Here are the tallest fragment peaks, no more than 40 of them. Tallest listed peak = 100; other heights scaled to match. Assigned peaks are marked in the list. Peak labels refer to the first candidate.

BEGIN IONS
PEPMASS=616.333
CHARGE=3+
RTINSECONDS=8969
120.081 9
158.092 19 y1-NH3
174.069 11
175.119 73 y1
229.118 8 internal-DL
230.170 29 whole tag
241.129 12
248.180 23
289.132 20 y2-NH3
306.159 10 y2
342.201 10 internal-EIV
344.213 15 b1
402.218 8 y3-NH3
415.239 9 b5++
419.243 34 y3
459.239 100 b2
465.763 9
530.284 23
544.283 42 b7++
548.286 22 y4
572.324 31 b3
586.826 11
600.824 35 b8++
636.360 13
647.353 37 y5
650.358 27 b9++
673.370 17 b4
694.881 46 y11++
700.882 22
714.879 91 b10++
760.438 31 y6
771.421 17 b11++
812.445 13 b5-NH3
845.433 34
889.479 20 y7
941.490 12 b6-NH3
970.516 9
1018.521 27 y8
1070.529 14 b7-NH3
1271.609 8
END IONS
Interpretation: (tmt)-NDLTREEIVELMR
Est. probability: 0.99
Runners-up: none found
Formula: C75[13C]4H136N21[15N]O26S
Cleavages seen: 12 of 12
Protein match: Caspase-3 (CASP3, P42574)
Position in protein: 89-101
Order not shown by the fragments: none

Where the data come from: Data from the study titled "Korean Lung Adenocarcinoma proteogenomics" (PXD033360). The origin of the sample is Homo sapiens. Recorded for this sample: material: lung tissue; clinical group: never-smoker lung adenocarcinoma without EGFR or ALK alteration; extract: tryptic peptides, high-pH reversed-phase fraction, global proteome; fraction: 23. The protein sample was treated with trypsin for digestion. Fragmentation was carried out by HCD, with Q Exactive as the instrument.